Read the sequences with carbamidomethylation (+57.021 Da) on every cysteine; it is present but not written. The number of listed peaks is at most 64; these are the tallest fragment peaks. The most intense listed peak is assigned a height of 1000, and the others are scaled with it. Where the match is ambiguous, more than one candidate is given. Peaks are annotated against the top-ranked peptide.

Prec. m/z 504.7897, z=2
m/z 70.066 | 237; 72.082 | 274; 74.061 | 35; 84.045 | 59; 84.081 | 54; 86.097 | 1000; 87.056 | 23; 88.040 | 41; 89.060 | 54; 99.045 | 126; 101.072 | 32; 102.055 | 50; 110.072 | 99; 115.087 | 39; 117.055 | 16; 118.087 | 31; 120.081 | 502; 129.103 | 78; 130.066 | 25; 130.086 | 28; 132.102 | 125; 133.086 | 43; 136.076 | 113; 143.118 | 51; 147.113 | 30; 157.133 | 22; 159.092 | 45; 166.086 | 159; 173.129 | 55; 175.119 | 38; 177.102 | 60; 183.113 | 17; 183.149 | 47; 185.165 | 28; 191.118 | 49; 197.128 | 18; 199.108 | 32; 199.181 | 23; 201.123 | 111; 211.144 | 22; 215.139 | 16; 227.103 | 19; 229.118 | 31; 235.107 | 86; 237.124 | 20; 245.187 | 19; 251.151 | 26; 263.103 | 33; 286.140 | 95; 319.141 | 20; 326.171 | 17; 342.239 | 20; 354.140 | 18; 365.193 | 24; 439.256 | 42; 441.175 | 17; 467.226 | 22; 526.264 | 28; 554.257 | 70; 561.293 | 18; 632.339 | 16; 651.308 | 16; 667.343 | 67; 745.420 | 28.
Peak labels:
132.102: y1 +L
245.187: y2 +I
342.239: y3 +P
201.123: b2 +LS
554.257: b5 +TDH
667.343: b6 +I
183.113: b2-18
173.129: a2
526.264: a5
354.140: int(TDH)
441.175: int(STDH)
467.226: int(TDHI)
70.066: immonium P
74.061: immonium T
86.097: immonium L/I
88.040: immonium D
110.072: immonium H
Peptide: LSTDHIPIL
Reliability: uncertain, 55%
Alternatives: another sequence or form - uncertain, 45%
Precursor neutral mass: 1007.565 Da

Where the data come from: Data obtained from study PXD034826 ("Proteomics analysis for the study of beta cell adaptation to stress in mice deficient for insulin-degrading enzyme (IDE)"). The sample analysed here came from Mus musculus. Sample details: strain: NOD; material: pancreatic islets. The peptides result from digestion with trypsin. The mass spectrometer used for acquisition was timsTOF. Charge deconvolution was applied to those fragments whose charge was readable.